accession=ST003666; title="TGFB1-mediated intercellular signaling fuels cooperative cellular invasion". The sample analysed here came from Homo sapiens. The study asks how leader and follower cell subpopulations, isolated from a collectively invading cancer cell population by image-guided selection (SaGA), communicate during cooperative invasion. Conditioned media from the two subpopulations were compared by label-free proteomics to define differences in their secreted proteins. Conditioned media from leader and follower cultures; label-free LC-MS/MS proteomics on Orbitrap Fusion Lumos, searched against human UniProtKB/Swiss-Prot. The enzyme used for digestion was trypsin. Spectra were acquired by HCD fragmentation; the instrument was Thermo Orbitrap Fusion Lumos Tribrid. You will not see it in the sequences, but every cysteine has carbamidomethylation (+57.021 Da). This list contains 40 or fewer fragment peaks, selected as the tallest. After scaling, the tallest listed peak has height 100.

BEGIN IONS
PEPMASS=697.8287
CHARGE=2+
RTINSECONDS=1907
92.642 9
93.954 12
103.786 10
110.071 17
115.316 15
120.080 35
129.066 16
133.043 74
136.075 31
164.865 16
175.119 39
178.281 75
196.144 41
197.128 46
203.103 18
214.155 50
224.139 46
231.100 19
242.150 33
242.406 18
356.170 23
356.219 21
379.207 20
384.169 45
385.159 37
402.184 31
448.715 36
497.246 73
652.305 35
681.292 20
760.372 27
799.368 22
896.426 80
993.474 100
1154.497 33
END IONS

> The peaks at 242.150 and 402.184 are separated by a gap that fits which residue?
The gap is 160.034, which matches cysteine (C) with carbamidomethylation, residue mass 160.031.

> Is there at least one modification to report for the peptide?
Nope.

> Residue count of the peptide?
Peptide length = 12 residues.

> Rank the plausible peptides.
#1 QLCPPFGSEGFR (99%)

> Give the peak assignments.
{"y1": 175.119, "y3": 379.207, "y6": 652.305, "y7": 799.368, "y8": 896.426, "y8++": 448.715, "y9": 993.474, "y9++": 497.246, "b2": 242.150, "b3": 402.184, "b2-H2O": 224.139, "b3-H2O": 384.169, "b3-NH3": 385.159, "a2": 214.155, "imm. F": 120.080, "imm. C(cam)": 133.043}

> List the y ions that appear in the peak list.
y1, y3, y6, y7, y8 and y9.

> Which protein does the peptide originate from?
Latent-transforming growth factor beta-binding protein 4 (LTBP4, Q8N2S1), residues 445 to 456.